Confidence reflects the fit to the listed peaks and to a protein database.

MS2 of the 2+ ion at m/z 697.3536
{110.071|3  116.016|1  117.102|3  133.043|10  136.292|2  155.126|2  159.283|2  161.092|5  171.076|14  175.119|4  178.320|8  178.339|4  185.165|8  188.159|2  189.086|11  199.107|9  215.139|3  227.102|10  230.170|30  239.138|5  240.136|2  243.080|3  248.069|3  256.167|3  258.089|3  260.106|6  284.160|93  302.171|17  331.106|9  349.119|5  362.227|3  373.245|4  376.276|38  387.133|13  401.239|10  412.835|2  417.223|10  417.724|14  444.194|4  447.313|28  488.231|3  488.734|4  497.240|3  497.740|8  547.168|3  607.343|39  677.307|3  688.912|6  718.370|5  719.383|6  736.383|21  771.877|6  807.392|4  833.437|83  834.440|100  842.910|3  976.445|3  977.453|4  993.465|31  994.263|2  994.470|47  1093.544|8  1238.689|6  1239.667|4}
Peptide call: STLVC[Carbamidomethyl]PEC[Carbamidomethyl]AK[TMT6plex] - 99%
Modifications: carbamidomethylation on C5, carbamidomethylation on C8 and a TMT 6/10/11-plex tag on K10
Molecular formula: C55[13C]4H101N14[15N]O19S2
Calculated mass: 1392.6944 Da
Mass error: -1.3 ppm
Share of listed intensity explained: 63%
Backbone bonds with an ion: 8 of 9
Measured neutral mass: 1392.693 Da
Residues whose order the peaks leave open: S1-T2
What each peak is:
mz,ion
133.043,imm. C(cam)
161.092,a2
171.076,b2-H2O
189.086,b2
199.107,PE-CO internal
215.139,TL internal
227.102,PE internal
230.170,tag ion
258.089,C[Carbamidomethyl]P internal
260.106,VC[Carbamidomethyl] internal
284.160,b3-H2O
302.171,b3
373.245,a4
376.276,y1
387.133,C[Carbamidomethyl]PE internal
401.239,b4
417.223,y5++
447.313,y2
488.231,y6-H2O++
488.734,y6-H2O++ isotope
497.240,y6++
547.168,C[Carbamidomethyl]PEC[Carbamidomethyl] internal
607.343,y3
718.370,y4-H2O
736.383,y4
833.437,y5
976.445,y6-NH3
993.465,y6

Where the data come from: Species of origin: Homo sapiens. Sample conditions: material: cultured cells. Proteins were subjected to digestion with trypsin. Acquisition details: instrument Orbitrap Fusion Lumos, fragmentation HCD.